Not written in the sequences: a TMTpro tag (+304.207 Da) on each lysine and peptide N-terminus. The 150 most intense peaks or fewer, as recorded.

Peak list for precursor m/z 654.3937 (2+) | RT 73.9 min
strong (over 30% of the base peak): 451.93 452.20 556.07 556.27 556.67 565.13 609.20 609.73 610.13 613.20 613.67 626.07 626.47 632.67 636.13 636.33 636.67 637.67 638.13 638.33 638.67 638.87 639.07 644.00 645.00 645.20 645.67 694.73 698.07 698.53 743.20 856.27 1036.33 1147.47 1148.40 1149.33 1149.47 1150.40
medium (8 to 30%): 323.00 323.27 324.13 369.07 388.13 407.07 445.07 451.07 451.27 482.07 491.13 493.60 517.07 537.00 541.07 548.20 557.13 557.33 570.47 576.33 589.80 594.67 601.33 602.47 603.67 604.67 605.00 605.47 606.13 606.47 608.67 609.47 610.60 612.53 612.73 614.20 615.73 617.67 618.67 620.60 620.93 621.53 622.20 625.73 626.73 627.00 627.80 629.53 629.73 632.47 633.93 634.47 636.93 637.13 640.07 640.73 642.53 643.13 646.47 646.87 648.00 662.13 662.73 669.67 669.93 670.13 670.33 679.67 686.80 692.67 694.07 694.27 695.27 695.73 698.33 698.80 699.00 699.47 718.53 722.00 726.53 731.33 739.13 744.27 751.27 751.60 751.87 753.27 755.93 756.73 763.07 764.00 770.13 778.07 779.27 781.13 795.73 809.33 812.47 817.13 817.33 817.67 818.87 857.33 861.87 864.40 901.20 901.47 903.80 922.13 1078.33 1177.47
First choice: FIPFLNPR
Assignment confidence: 90%
Modifications: only the fixed ones | Elemental formula: C58[13C]7H99N13[15N]2O13 | Calculated monoisotopic mass: 1306.7722 Da | Intensity explained: 11% | Cleavages seen: 5 of 7 | Protein: NACHT, LRR and PYD domains-containing protein 7 (NLRP7, Q8WX94) | Residues the ladder does not order: L5-N6, P7-R8
Annotation:
b2: 565.13
y6: 743.20
b1: 452.20
p-H2O(2+): 645.20
y7: 856.27
b6: 1036.33
b4: 809.33
y6 13C: 744.27
y7 13C: 857.33
b3: 662.13

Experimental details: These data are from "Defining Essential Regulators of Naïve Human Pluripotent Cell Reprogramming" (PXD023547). The sample was prepared from Homo sapiens. The sample: material: pluripotent stem cell chromatin; extract: anti-PCGF3+5 chromatin immunoprecipitation (RIME). The proteins were cleaved with trypsin. Fragmentation was carried out by CID, with Orbitrap Fusion Lumos as the instrument. Low-resolution MS/MS; allow 0.5 m/z on fragment masses.